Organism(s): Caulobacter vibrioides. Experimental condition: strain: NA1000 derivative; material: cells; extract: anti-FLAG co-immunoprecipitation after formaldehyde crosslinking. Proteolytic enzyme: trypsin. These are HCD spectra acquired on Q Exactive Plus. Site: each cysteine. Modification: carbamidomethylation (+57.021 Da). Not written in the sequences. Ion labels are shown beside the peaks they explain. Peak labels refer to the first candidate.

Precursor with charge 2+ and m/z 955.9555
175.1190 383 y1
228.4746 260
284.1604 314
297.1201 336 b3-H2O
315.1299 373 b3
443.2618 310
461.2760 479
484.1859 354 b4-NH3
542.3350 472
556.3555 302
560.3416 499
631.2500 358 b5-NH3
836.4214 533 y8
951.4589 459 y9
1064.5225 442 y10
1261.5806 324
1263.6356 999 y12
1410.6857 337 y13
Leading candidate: QADWFAQLDAFEASGVR
Reliability: probable
Formula: C86H123N23O27 | Calculated mass: 1909.8959 Da | Explained intensity: 61% | Bond coverage: 7 of 16 | Protein: ATP-grasp domain protein (CCNA_03848, A0A0H3CDC5) | Location: 67-83 | Observed mass: 1909.896 Da